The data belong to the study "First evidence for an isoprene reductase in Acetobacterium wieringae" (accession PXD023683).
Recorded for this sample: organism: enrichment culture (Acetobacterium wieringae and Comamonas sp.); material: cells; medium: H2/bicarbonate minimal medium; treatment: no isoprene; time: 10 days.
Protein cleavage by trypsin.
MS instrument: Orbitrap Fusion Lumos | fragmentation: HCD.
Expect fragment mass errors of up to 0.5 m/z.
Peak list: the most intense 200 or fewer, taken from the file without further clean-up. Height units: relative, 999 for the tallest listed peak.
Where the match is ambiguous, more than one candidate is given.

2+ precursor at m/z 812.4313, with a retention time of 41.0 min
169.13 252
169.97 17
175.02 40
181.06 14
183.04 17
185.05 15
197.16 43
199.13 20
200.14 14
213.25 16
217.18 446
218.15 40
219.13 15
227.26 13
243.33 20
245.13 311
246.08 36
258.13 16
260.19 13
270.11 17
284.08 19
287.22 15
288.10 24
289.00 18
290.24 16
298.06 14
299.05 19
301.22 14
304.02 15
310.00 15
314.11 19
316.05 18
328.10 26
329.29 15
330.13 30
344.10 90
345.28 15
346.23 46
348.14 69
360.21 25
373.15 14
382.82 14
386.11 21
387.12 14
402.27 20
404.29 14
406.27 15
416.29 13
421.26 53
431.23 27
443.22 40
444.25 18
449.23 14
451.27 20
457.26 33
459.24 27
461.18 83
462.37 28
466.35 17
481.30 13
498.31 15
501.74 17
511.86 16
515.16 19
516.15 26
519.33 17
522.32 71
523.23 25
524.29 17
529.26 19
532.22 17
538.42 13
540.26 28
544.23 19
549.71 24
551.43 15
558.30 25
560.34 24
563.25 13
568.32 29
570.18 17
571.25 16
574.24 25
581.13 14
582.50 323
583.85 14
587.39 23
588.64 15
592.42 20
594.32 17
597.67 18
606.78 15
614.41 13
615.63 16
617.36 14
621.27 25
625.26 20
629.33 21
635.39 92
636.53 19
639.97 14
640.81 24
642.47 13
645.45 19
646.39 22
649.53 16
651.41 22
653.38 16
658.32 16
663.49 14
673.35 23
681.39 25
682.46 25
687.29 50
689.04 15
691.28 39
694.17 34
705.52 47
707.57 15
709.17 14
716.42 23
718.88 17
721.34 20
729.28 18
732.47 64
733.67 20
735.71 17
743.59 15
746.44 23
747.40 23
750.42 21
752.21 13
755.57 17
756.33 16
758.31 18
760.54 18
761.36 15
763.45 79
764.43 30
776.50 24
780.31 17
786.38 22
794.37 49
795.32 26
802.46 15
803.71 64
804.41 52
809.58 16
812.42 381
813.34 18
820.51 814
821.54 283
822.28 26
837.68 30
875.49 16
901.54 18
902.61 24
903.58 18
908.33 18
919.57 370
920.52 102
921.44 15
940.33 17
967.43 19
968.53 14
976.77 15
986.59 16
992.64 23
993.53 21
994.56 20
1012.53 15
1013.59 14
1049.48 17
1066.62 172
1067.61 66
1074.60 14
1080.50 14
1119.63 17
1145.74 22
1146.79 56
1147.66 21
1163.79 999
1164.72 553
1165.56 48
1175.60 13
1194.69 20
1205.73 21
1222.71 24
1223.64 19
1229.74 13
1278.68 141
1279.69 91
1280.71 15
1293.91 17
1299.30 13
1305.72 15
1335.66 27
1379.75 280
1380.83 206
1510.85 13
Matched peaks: 421.26 [y3] | 522.32 [y4] | 635.39 [y5] | 763.45 [y6] | 820.51 [y7] | 919.57 [y8] | 1066.62 [y9] | 1163.79 [y10] | 582.50 [y10^2] | 1278.68 [y11] | 1379.75 [y12] | 245.13 [b2] | 346.23 [b3] | 461.18 [b4] | 558.30 [b5] | 804.41 [b7] | 746.44 [y6-NH3] | 902.61 [y8-NH3] | 1145.74 [y10-H2O] | 328.10 [b3-H2O] | 443.22 [b4-H2O] | 540.26 [b5-H2O] | 687.29 [b6-H2O] | 786.38 [b7-H2O] | 217.18 [a2] | 462.37 [b4 M+1] | 523.23 [y4 M+1] | 636.53 [y5 M+1] | 764.43 [y6 M+1] | 821.54 [y7 M+1] | 903.58 [y8-NH3 M+1] | 920.52 [y8 M+1] | 1067.61 [y9 M+1] | 1164.72 [y10 M+1] | 1279.69 [y11 M+1] | 1380.83 [y12 M+1]
Possible sequences: {"LMTDPFVGQLTFVR": 0.99}
Mass error: -0.6 ppm
Neutral mass: 1622.848 Da
Stretches of unproven order: L1-M2, F12-R14